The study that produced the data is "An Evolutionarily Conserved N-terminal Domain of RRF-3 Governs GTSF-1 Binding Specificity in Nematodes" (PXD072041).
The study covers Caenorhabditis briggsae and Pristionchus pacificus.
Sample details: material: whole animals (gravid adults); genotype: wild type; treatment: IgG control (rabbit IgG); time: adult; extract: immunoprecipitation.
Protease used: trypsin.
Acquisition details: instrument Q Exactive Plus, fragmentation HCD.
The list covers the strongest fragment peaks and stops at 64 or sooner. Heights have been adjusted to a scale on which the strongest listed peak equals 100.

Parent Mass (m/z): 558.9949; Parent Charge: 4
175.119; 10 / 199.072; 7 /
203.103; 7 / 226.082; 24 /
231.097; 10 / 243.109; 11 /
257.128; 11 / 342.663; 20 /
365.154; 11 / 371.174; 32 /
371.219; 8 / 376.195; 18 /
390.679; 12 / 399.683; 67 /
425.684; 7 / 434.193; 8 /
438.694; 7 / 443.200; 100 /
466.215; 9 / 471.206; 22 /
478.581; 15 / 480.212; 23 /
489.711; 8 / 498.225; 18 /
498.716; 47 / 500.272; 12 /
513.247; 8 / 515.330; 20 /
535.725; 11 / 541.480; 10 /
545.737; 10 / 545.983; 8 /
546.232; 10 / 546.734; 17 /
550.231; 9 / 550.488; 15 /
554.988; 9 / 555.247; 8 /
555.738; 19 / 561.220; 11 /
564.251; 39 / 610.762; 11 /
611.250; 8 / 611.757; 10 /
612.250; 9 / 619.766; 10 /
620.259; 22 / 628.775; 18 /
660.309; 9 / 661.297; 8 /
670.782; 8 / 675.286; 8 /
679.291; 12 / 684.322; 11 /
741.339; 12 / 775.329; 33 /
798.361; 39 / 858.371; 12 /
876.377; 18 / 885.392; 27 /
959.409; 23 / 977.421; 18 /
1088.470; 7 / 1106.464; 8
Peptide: KIEEC(+57.02)DTTENQSGGGGGHSNR [99%]
Modifications: carbamidomethylation on C5
Theoretical neutral mass: 2231.9462 Da
Precursor error: +1.9 ppm
Intensity explained: 73%
Bonds covered: 14 of 20
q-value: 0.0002
Organism: Pristionchus pacificus
Observed mass: 2231.950 Da
Fragment assignments:
175.119; 10 y1+ / 199.072; 7 unassigned /
203.103; 7 int(TT) / 226.082; 24 unassigned /
231.097; 10 int(TE) / 243.109; 11 int(NQ) /
257.128; 11 y4++ / 342.663; 20 y7++ /
365.154; 11 unassigned / 371.174; 32 y8++ /
371.219; 8 unassigned / 376.195; 18 y3+ /
390.679; 12 y9-H2O++ / 399.683; 67 y9++ /
425.684; 7 unassigned / 434.193; 8 y10-H2O++ /
438.694; 7 b7++ / 443.200; 100 y10++ /
466.215; 9 unassigned / 471.206; 22 unassigned /
478.581; 15 unassigned / 480.212; 23 b8-H2O++ /
489.711; 8 unassigned / 498.225; 18 y11-H2O++ /
498.716; 47 y11-NH3++ / 500.272; 12 b4+ /
513.247; 8 y4+ / 515.330; 20 unassigned /
535.725; 11 unassigned / 541.480; 10 unassigned /
545.737; 10 unassigned / 545.983; 8 unassigned /
546.232; 10 unassigned / 546.734; 17 unassigned /
550.231; 9 unassigned / 550.488; 15 unassigned /
554.988; 9 unassigned / 555.247; 8 y12-H2O++ /
555.738; 19 y12-NH3++ / 561.220; 11 unassigned /
564.251; 39 y12++ / 610.762; 11 b10++ /
611.250; 8 unassigned / 611.757; 10 unassigned /
612.250; 9 unassigned / 619.766; 10 y13-H2O++ /
620.259; 22 y13-NH3++ / 628.775; 18 y13++ /
660.309; 9 b5+ / 661.297; 8 unassigned /
670.782; 8 y14-NH3++ / 675.286; 8 unassigned /
679.291; 12 y14++ / 684.322; 11 y7+ /
741.339; 12 y8+ / 775.329; 33 b6+ /
798.361; 39 y9+ / 858.371; 12 b7-H2O+ /
876.377; 18 b7+ / 885.392; 27 y10+ /
959.409; 23 b8-H2O+ / 977.421; 18 b8+ /
1088.470; 7 b9-H2O+ / 1106.464; 8 b9+